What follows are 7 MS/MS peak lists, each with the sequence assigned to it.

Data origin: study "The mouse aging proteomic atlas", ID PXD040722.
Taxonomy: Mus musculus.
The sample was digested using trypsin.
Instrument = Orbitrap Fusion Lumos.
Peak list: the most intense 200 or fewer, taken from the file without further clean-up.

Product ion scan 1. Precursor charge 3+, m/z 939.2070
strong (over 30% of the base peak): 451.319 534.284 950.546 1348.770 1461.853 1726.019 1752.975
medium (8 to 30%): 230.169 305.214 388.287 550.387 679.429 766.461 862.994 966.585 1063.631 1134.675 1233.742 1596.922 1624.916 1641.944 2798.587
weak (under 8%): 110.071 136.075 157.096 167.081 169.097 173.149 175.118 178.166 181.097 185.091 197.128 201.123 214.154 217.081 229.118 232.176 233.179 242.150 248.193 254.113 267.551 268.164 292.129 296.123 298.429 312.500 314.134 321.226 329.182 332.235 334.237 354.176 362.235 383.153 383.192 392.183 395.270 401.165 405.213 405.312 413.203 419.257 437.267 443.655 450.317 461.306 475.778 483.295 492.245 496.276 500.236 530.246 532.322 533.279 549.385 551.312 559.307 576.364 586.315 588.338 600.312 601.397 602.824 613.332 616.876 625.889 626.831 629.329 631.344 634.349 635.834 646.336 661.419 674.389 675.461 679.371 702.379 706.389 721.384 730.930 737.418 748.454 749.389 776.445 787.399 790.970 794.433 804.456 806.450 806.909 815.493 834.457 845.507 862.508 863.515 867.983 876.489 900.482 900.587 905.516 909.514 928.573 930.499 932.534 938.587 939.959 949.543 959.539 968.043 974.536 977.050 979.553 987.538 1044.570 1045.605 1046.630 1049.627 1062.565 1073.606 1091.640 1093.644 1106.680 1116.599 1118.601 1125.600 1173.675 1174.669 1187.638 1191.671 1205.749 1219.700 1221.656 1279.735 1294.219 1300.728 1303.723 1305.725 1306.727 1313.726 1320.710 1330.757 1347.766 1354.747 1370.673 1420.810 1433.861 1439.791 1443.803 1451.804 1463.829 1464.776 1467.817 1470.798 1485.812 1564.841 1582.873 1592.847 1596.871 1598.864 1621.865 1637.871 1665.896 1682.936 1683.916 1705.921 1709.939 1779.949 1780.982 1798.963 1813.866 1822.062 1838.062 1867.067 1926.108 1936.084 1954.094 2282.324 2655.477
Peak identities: {"451.319": "y1 +K[+304.2071]", "550.387": "y2 +V", "679.429": "y3 +E", "766.461": "y4 +S", "863.515": "y5 +P", "950.546": "y6 +S", "475.778": "y6²⁺", "1354.747": "y9 +YQL", "1582.873": "y11 +DL", "2282.324": "y15", "362.235": "b1 +[+304.2071]-G", "419.257": "b2 +G", "534.284": "b3 +D", "966.585": "b4 +K[+304.2071]", "1063.631": "b5 +P", "532.322": "b5²⁺", "1134.675": "b6 +A", "1233.742": "b7 +V", "1348.770": "b8 +D", "1461.853": "b9 +L", "1624.916": "b10 +Y", "1752.975": "b11 +Q", "977.050": "b13²⁺ +LS", "661.419": "y3-H2O", "748.454": "y4-H2O", "845.507": "y5-H2O", "932.534": "y6-H2O", "1173.675": "y8-H2O", "1174.669": "y8-NH3", "1564.841": "y11-H2O", "1330.757": "b8-H2O", "804.456": "b10-NH3²⁺", "867.983": "b11-H2O²⁺", "968.043": "b13-H2O²⁺", "334.237": "a1", "938.587": "a4", "1106.680": "a6", "1205.749": "a7", "1433.861": "a9", "1596.922": "a10", "157.096": "internal SP-CO", "167.081": "internal SP-H2O", "169.097": "internal PA", "185.091": "internal SP", "201.123": "internal LS", "214.154": "internal QL-CO", "217.081": "internal SE", "229.118": "internal DL", "242.150": "internal QL", "268.164": "internal PAV", "292.129": "internal YQ", "296.123": "internal PSE-H2O", "314.134": "internal PSE", "329.182": "internal QLS", "383.192": "internal PAVD", "392.183": "internal DLY", "401.165": "internal SPSE", "405.213": "internal LYQ", "413.203": "internal PSEV", "492.245": "internal YQLS", "496.276": "internal PAVDL", "601.397": "internal K[+304.2071]PA", "136.075": "Y immonium", "305.214": "whole tag"}
Putative peptide: [+304.2071]-GGDK[+304.2071]PAVDLYQLSPSEVK[+304.2071] - confident
Modified residues: a TMTpro tag on the N-terminus, a TMTpro tag on K4 and a TMTpro tag on K18
Molecular formula: C108[13C]21H210N24[15N]6O38

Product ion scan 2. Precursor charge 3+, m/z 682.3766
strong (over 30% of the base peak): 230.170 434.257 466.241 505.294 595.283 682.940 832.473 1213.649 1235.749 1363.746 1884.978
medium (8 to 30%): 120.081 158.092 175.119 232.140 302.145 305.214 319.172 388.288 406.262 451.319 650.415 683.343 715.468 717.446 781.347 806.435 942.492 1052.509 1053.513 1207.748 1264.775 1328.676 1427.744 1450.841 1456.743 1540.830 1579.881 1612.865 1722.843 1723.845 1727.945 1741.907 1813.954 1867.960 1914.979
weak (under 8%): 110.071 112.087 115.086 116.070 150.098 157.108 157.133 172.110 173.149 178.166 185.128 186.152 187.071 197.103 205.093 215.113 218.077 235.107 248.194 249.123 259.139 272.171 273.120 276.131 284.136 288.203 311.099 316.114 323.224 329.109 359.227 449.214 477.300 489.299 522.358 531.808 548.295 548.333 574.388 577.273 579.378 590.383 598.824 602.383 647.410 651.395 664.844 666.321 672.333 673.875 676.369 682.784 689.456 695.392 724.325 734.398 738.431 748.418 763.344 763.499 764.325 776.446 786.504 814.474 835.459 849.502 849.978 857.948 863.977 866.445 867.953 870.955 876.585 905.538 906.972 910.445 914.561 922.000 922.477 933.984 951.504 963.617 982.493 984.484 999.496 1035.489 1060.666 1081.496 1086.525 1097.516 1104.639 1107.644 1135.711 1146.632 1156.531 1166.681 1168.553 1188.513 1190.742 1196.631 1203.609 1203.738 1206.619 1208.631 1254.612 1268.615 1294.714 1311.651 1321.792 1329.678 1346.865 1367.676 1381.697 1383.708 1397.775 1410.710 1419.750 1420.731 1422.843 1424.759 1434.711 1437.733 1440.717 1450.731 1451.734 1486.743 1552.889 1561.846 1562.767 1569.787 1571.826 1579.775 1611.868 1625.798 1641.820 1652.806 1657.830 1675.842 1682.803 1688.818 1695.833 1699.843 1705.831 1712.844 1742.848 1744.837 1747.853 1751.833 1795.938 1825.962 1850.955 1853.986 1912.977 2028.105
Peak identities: {"175.119": "y1 +R", "232.140": "y2 +G", "319.172": "y3 +S", "466.241": "y4 +F", "595.283": "y5 +E", "724.325": "y6 +E", "781.347": "y7 +G", "1213.649": "y8 +K[+304.2071]", "1328.676": "y9 +D", "664.844": "y9²⁺", "1427.744": "y10 +V", "1540.830": "y11 +L", "1611.868": "y12 +A", "806.435": "y12²⁺", "434.257": "b1 +[+304.2071]-E", "505.294": "b2 +A", "717.446": "b4 +LV", "832.473": "b5 +D", "1264.775": "b6 +K[+304.2071]", "1321.792": "b7 +G", "1450.841": "b8 +E", "1579.881": "b9 +E", "863.977": "b10²⁺ +F", "157.108": "y1-H2O", "158.092": "y1-NH3", "215.113": "y2-NH3", "302.145": "y3-NH3", "449.214": "y4-NH3", "577.273": "y5-H2O", "763.344": "y7-H2O", "764.325": "y7-NH3", "1196.631": "y8-NH3", "1311.651": "y9-NH3", "1410.710": "y10-NH3", "1853.986": "b12-NH3", "406.262": "a1", "477.300": "a2", "590.383": "a3", "1422.843": "a8", "676.369": "prec-H2O³⁺", "157.133": "internal AL-CO", "185.128": "internal AL", "187.071": "internal GE", "235.107": "internal FS", "316.114": "internal GEE", "548.333": "internal DK[+304.2071]", "734.398": "internal DK[+304.2071]GE", "748.418": "internal K[+304.2071]GEE", "112.087": "R-NH3 immonium", "120.081": "F immonium", "305.214": "whole tag", "1329.678": "y9 M+1"}
Putative peptide: [+304.2071]-EALVDK[+304.2071]GEEFSGR - confident
Modified residues: a TMTpro tag on the N-terminus and a TMTpro tag on K6
Molecular formula: C77[13C]14H147N19[15N]4O29

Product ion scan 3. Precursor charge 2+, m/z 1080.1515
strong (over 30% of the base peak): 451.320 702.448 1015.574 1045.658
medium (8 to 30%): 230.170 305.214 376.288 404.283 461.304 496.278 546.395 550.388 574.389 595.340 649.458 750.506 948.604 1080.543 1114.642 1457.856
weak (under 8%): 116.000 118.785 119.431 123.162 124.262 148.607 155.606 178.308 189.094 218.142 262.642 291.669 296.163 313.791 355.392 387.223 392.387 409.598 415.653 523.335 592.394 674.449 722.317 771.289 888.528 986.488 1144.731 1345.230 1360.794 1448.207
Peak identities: {"451.320": "y1 +K[+304.2071]", "550.388": "y2 +V", "649.458": "y3 +V", "750.506": "y4 +T", "948.604": "y6 +PT", "1045.658": "y7 +P", "523.335": "y7²⁺", "1144.731": "y8 +V", "1360.794": "y10 +SE", "1457.856": "y11 +P", "404.283": "b1 +[+304.2071]-V", "461.304": "b2 +G", "574.389": "b3 +L", "702.448": "b4 +Q", "1015.574": "b7 +PSE", "1114.642": "b8 +V", "376.288": "a1", "546.395": "a3", "674.449": "a4", "296.163": "internal PPT", "496.278": "internal PPTTV", "305.214": "whole tag"}
Putative peptide: [+304.2071]-VGLQPSEVPPTTVVK[+304.2071] - confident
Modified residues: a TMTpro tag on the N-terminus and a TMTpro tag on K15
Molecular formula: C86[13C]14H169N19[15N]4O28

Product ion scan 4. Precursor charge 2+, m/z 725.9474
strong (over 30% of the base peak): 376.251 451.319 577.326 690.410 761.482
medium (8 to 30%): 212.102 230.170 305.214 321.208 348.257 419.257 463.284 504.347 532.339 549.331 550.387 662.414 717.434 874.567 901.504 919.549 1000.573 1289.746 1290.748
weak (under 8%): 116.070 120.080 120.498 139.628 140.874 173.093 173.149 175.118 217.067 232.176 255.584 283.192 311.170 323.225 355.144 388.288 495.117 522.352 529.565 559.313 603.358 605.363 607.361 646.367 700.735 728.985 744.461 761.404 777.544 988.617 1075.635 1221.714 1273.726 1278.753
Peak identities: {"451.319": "y1 +K[+304.2071]", "550.387": "y2 +V", "761.482": "y4 +PN", "874.567": "y5 +L", "988.617": "y6 +N", "1075.635": "y7 +S", "376.251": "b1 +[+304.2071]-A", "463.284": "b2 +S", "577.326": "b3 +N", "690.410": "b4 +L", "901.504": "b6 +PN", "1000.573": "b7 +V", "744.461": "y4-NH3", "559.313": "b3-H2O", "348.257": "a1", "549.331": "a3", "662.414": "a4", "717.434": "prec-NH3²⁺", "212.102": "internal PN", "311.170": "internal PNV", "305.214": "whole tag"}
Putative peptide: [+304.2071]-ASNLPNVK[+304.2071] - confident
Modified residues: a TMTpro tag on the N-terminus and a TMTpro tag on K8
Molecular formula: C52[13C]14H113N13[15N]4O18

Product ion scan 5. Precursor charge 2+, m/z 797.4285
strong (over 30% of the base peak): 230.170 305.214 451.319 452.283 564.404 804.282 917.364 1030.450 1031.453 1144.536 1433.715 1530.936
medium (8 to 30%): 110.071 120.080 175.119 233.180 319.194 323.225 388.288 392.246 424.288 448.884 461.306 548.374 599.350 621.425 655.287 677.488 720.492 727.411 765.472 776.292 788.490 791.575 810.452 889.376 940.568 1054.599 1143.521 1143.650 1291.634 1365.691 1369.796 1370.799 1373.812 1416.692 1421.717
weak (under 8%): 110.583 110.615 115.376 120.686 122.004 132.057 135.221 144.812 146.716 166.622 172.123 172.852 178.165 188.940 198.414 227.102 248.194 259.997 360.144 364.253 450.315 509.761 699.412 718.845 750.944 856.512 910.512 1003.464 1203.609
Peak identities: {"451.319": "y1 +K[+304.2071]", "564.404": "y2 +L", "677.488": "y3 +L", "392.246": "b1 +[+304.2071]-S", "655.287": "b3 +C[+45.9877]N", "804.282": "b4 +C[+45.9877]", "917.364": "b5 +L", "1030.450": "b6 +L", "364.253": "a1", "776.292": "a4", "889.376": "a5", "305.214": "whole tag"}
Putative peptide: [+304.2071]-SC[+45.9877]NC[+45.9877]LLLK[+304.2071] - probable

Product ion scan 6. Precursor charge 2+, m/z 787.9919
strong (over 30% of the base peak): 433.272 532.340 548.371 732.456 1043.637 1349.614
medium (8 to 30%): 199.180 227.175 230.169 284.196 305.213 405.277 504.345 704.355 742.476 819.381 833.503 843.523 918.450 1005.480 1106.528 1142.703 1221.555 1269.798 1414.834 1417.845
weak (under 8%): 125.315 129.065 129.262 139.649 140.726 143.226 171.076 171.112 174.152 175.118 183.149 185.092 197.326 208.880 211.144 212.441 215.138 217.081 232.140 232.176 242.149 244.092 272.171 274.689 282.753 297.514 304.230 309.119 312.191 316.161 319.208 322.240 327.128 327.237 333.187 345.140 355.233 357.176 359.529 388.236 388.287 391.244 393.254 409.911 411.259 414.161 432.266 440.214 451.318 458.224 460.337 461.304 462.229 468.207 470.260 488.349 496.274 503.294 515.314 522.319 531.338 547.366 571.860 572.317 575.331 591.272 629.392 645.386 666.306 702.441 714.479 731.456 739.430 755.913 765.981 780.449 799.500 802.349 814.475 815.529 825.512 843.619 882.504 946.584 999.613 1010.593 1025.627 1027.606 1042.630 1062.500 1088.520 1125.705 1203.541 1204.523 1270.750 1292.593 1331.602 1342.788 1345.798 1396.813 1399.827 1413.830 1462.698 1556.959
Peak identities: {"451.318": "y1 +K[+304.2071]", "548.371": "y2 +P", "732.456": "y4 +PS", "833.503": "y5 +T", "946.584": "y6 +L", "1043.637": "y7 +P", "522.319": "y7²⁺", "1142.703": "y8 +V", "571.860": "y8²⁺", "433.272": "b1 +[+304.2071]-Q", "532.340": "b2 +V", "629.392": "b3 +P", "742.476": "b4 +L", "843.523": "b5 +T", "1027.606": "b7 +PS", "1025.627": "y7-H2O", "515.314": "b2-NH3", "825.512": "b5-H2O", "405.277": "a1", "504.345": "a2", "714.479": "a4", "815.529": "a5", "999.613": "a7", "183.149": "internal PL-CO", "185.092": "internal PS", "211.144": "internal PL", "215.138": "internal LT", "312.191": "internal PLT", "411.259": "internal VPLT", "496.274": "internal PLTPS", "305.213": "whole tag"}
Putative peptide: [+304.2071]-QVPLTPSPK[+304.2071] - confident
Modified residues: a TMTpro tag on the N-terminus and a TMTpro tag on K9
Molecular formula: C60[13C]14H125N13[15N]4O19

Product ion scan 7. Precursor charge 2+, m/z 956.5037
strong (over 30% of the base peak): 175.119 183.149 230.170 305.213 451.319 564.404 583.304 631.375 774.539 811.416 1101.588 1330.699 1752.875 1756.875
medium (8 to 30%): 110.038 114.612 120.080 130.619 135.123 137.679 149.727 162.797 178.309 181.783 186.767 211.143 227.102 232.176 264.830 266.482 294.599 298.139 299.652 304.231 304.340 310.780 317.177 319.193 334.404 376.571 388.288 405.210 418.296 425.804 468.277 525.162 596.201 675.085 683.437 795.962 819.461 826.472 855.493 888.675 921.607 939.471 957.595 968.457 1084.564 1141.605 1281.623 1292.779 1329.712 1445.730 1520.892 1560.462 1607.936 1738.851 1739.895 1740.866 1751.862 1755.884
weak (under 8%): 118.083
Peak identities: {"175.119": "y1 +R", "405.210": "y3 +TE", "631.375": "y5 +LL", "1101.588": "y10", "468.277": "b1 +[+304.2071]-Y", "583.304": "b2 +D", "811.416": "b4 +LD", "939.471": "b5 +Q", "1281.623": "b9", "1084.564": "y10-NH3", "305.213": "whole tag"}
Putative peptide: [+304.2071]-YDLDQGLGDLLTER - confident
Modified residues: a TMTpro tag on the N-terminus
Molecular formula: C77[13C]7H135N19[15N]2O29